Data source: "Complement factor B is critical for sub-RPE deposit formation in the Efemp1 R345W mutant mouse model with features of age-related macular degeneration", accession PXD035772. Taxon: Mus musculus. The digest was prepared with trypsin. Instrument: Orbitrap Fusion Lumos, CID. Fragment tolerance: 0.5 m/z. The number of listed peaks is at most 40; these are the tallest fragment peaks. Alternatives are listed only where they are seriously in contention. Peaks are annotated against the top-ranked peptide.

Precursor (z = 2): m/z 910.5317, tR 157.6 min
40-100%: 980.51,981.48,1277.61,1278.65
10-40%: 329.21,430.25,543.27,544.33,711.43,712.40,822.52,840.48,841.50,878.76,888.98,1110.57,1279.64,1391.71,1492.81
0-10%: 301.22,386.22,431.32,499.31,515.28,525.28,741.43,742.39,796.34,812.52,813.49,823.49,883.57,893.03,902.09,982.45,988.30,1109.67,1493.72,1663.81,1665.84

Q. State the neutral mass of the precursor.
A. That works out to 1819.049 Da: (m/z − 1.00728) × 2.

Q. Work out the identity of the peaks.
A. 711.43 (y4), 883.57 (y6), 980.51 (y7), 1277.61 (y10), 329.21 (b1), 430.25 (b2), 543.27 (b3), 741.43 (b5), 840.48 (b6), 1109.67 (b9), 525.28 (b3-H2O), 822.52 (b6-H2O), 301.22 (a1), 515.28 (a3), 812.52 (a6)

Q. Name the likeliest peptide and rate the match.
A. [TMT6plex]-VTLPTVPGDYTAK[TMT6plex]
Confidence: firm, 99%

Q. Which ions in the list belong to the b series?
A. b1, b2, b3, b5, b6 and b9.

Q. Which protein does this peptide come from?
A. Alpha-2-macroglobulin-P (A2m, Q6GQT1), residues 1303 to 1315.

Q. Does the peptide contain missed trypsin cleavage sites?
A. Missed sites: 0.